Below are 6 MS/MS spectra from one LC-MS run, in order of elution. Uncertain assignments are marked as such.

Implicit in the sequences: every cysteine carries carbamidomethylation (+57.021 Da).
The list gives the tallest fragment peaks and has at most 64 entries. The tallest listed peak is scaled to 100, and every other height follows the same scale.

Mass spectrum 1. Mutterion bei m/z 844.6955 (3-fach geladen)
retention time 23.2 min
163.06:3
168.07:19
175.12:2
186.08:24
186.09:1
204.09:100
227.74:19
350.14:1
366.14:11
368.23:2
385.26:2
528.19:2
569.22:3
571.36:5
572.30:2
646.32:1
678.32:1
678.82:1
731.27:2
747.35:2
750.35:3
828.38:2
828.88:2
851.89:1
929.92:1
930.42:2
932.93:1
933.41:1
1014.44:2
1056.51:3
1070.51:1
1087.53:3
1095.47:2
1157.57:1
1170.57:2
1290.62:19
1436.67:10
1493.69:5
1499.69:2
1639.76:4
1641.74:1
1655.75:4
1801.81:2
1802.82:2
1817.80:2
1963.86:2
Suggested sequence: DN(+1444.53)ATDSVPLR, fairly confident, 90%
Ions assigned:
163.06:3 = unassigned
168.07:19 = HexNAc-2H2O oxonium
175.12:2 = y1
186.08:24 = HexNAc-H2O oxonium
186.09:1 = internal NA
204.09:100 = HexNAc oxonium
227.74:19 = unassigned
350.14:1 = unassigned
366.14:11 = HexHexNAc oxonium
368.23:2 = y3-NH3
385.26:2 = y3
528.19:2 = Hex2HexNAc oxonium
569.22:3 = unassigned
571.36:5 = y5
572.30:2 = unassigned
646.32:1 = unassigned
678.32:1 = unassigned
678.82:1 = unassigned
731.27:2 = unassigned
747.35:2 = Y2(2+)
750.35:3 = unassigned
828.38:2 = Y3(2+)
828.88:2 = Y3(2+) 13C
851.89:1 = unassigned
929.92:1 = unassigned
930.42:2 = unassigned
932.93:1 = unassigned
933.41:1 = unassigned
1014.44:2 = unassigned
1056.51:3 = unassigned
1070.51:1 = unassigned
1087.53:3 = Y0
1095.47:2 = unassigned
1157.57:1 = unassigned
1170.57:2 = unassigned
1290.62:19 = Y1
1436.67:10 = Y1+Fuc
1493.69:5 = Y2
1499.69:2 = unassigned
1639.76:4 = Y2+Fuc
1641.74:1 = unassigned
1655.75:4 = Y3
1801.81:2 = unassigned
1802.82:2 = unassigned
1817.80:2 = Y4
1963.86:2 = unassigned

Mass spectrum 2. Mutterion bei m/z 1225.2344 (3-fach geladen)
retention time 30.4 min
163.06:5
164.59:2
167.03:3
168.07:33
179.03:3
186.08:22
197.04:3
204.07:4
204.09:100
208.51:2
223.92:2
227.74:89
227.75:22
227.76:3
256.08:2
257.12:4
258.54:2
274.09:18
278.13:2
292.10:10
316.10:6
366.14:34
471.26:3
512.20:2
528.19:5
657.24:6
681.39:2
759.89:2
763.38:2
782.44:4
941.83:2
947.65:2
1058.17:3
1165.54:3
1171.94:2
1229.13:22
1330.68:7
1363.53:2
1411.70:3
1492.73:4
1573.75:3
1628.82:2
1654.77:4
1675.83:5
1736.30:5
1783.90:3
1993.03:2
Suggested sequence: ITQQPLTPASQVNLTCQVQK carrying about 1420 Da of N-glycan of unsettled composition, fairly confident, 90%
Ions assigned:
163.06:5 = unassigned
164.59:2 = unassigned
167.03:3 = unassigned
168.07:33 = HexNAc-2H2O oxonium
179.03:3 = unassigned
186.08:22 = HexNAc-H2O oxonium
197.04:3 = unassigned
204.07:4 = unassigned
204.09:100 = HexNAc oxonium
208.51:2 = unassigned
223.92:2 = unassigned
227.74:89 = unassigned
227.75:22 = unassigned
227.76:3 = unassigned
256.08:2 = unassigned
257.12:4 = internal QQ
258.54:2 = unassigned
274.09:18 = unassigned
278.13:2 = unassigned
292.10:10 = unassigned
316.10:6 = unassigned
366.14:34 = HexHexNAc oxonium
471.26:3 = b4
512.20:2 = unassigned
528.19:5 = Hex2HexNAc oxonium
657.24:6 = unassigned
681.39:2 = b6
759.89:2 = unassigned
763.38:2 = y6
782.44:4 = b7
941.83:2 = unassigned
947.65:2 = unassigned
1058.17:3 = unassigned
1165.54:3 = unassigned
1171.94:2 = unassigned
1229.13:22 = Y1(2+)
1330.68:7 = Y2(2+)
1363.53:2 = unassigned
1411.70:3 = Y3(2+)
1492.73:4 = Y4(2+)
1573.75:3 = Y5(2+)
1628.82:2 = unassigned
1654.77:4 = unassigned
1675.83:5 = unassigned
1736.30:5 = unassigned
1783.90:3 = unassigned
1993.03:2 = unassigned

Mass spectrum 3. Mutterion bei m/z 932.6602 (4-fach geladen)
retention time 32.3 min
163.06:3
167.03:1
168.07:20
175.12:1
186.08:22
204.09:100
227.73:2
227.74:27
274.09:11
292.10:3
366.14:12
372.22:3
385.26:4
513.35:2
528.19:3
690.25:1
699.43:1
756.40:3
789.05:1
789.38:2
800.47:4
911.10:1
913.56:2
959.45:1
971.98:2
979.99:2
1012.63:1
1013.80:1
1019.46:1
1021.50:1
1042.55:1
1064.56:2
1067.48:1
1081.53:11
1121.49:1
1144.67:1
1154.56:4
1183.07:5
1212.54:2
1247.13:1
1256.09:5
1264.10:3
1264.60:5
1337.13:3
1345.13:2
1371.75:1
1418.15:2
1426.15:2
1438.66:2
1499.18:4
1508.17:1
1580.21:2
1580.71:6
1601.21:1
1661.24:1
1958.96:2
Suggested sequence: GEGNETNNMVITWKPLR plus an N-glycan near 1769 Da; its composition is open, fairly confident, 90%
Ions assigned:
163.06:3 = unassigned
167.03:1 = unassigned
168.07:20 = HexNAc-2H2O oxonium
175.12:1 = y1
186.08:22 = HexNAc-H2O oxonium
204.09:100 = HexNAc oxonium
227.73:2 = unassigned
227.74:27 = unassigned
274.09:11 = unassigned
292.10:3 = unassigned
366.14:12 = HexHexNAc oxonium
372.22:3 = unassigned
385.26:4 = y3
513.35:2 = y4
528.19:3 = Hex2HexNAc oxonium
690.25:1 = unassigned
699.43:1 = y5
756.40:3 = unassigned
789.05:1 = Y2(3+)
789.38:2 = Y2(3+) 13C
800.47:4 = y6
911.10:1 = unassigned
913.56:2 = y7
959.45:1 = unassigned
971.98:2 = unassigned
979.99:2 = Y0(2+)
1012.63:1 = y8
1013.80:1 = unassigned
1019.46:1 = unassigned
1021.50:1 = unassigned
1042.55:1 = unassigned
1064.56:2 = unassigned
1067.48:1 = unassigned
1081.53:11 = Y1(2+)
1121.49:1 = unassigned
1144.67:1 = unassigned
1154.56:4 = Y1+Fuc(2+)
1183.07:5 = Y2(2+)
1212.54:2 = unassigned
1247.13:1 = unassigned
1256.09:5 = Y2+Fuc(2+)
1264.10:3 = Y3(2+)
1264.60:5 = Y3(2+) 13C
1337.13:3 = unassigned
1345.13:2 = Y4(2+)
1371.75:1 = y11
1418.15:2 = unassigned
1426.15:2 = Y5(2+)
1438.66:2 = unassigned
1499.18:4 = unassigned
1508.17:1 = unassigned
1580.21:2 = unassigned
1580.71:6 = unassigned
1601.21:1 = unassigned
1661.24:1 = unassigned
1958.96:2 = Y0

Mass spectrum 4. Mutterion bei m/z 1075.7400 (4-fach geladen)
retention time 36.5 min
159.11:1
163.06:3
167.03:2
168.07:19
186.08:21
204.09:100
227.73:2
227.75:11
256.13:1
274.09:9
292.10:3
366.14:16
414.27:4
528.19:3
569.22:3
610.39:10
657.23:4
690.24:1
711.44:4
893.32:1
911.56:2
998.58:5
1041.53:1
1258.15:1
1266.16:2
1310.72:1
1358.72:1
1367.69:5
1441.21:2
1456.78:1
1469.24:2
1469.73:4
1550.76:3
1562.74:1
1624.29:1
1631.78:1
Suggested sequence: SVSVAAGDSATLNCTVSSLTPVGPIK with an N-glycan of about 1769 Da, composition not settled, fairly confident, 90%
Ions assigned:
159.11:1 = a2
163.06:3 = unassigned
167.03:2 = unassigned
168.07:19 = HexNAc-2H2O oxonium
186.08:21 = HexNAc-H2O oxonium
204.09:100 = HexNAc oxonium
227.73:2 = unassigned
227.75:11 = unassigned
256.13:1 = b3-H2O
274.09:9 = unassigned
292.10:3 = unassigned
366.14:16 = HexHexNAc oxonium
414.27:4 = y4
528.19:3 = Hex2HexNAc oxonium
569.22:3 = unassigned
610.39:10 = y6
657.23:4 = unassigned
690.24:1 = unassigned
711.44:4 = y7
893.32:1 = unassigned
911.56:2 = y9
998.58:5 = y10
1041.53:1 = b12-H2O
1258.15:1 = unassigned
1266.16:2 = Y0(2+)
1310.72:1 = unassigned
1358.72:1 = unassigned
1367.69:5 = Y1(2+)
1441.21:2 = unassigned
1456.78:1 = unassigned
1469.24:2 = Y2(2+)
1469.73:4 = Y2(2+) 13C
1550.76:3 = unassigned
1562.74:1 = unassigned
1624.29:1 = unassigned
1631.78:1 = unassigned

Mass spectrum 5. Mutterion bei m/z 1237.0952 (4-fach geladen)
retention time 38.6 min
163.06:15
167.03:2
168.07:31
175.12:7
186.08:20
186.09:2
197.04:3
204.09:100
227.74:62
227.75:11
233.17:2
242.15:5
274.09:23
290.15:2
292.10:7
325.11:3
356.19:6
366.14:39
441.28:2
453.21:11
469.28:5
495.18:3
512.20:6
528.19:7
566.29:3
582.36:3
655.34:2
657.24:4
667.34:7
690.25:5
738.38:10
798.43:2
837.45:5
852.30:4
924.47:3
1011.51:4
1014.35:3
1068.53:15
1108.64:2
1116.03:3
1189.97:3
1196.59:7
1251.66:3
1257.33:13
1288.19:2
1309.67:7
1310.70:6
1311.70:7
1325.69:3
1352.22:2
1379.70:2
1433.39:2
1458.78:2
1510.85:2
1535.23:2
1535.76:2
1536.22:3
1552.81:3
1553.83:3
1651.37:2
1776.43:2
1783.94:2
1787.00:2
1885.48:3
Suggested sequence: IQNILSEKPSVTTVYINNGSVLQGSSVATIYDR with an N-glycan of about 1378 Da, composition not settled, fairly confident, 90%
Ions assigned:
163.06:15 = unassigned
167.03:2 = unassigned
168.07:31 = HexNAc-2H2O oxonium
175.12:7 = y1
186.08:20 = HexNAc-H2O oxonium
186.09:2 = internal QG
197.04:3 = unassigned
204.09:100 = HexNAc oxonium
227.74:62 = unassigned
227.75:11 = unassigned
233.17:2 = unassigned
242.15:5 = b2
274.09:23 = unassigned
290.15:2 = y2
292.10:7 = unassigned
325.11:3 = unassigned
356.19:6 = b3
366.14:39 = HexHexNAc oxonium
441.28:2 = a4
453.21:11 = y3
469.28:5 = b4
495.18:3 = unassigned
512.20:6 = unassigned
528.19:7 = Hex2HexNAc oxonium
566.29:3 = y4
582.36:3 = b5
655.34:2 = y12(2+)
657.24:4 = unassigned
667.34:7 = y5
690.25:5 = unassigned
738.38:10 = y6
798.43:2 = b7
837.45:5 = y7
852.30:4 = unassigned
924.47:3 = y8
1011.51:4 = y9
1014.35:3 = unassigned
1068.53:15 = y10
1108.64:2 = unassigned
1116.03:3 = unassigned
1189.97:3 = unassigned
1196.59:7 = y11
1251.66:3 = unassigned
1257.33:13 = Y1(3+)
1288.19:2 = unassigned
1309.67:7 = y12
1310.70:6 = unassigned
1311.70:7 = unassigned
1325.69:3 = unassigned
1352.22:2 = unassigned
1379.70:2 = unassigned
1433.39:2 = unassigned
1458.78:2 = unassigned
1510.85:2 = b14
1535.23:2 = unassigned
1535.76:2 = y15-NH3
1536.22:3 = unassigned
1552.81:3 = y15
1553.83:3 = unassigned
1651.37:2 = unassigned
1776.43:2 = unassigned
1783.94:2 = Y0(2+)
1787.00:2 = b16
1885.48:3 = Y1(2+)

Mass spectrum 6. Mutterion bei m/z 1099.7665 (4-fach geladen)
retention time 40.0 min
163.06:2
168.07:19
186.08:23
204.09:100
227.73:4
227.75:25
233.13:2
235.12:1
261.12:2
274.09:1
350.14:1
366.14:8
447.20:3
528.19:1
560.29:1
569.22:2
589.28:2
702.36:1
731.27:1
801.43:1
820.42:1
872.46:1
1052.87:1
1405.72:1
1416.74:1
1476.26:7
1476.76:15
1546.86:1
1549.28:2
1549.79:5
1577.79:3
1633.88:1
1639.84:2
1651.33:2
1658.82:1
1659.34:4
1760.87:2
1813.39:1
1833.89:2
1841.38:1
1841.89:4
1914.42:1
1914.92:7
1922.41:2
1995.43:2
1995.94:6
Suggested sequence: no confident match

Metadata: Digestion: trypsin. How were the ions fragmented? By HCD.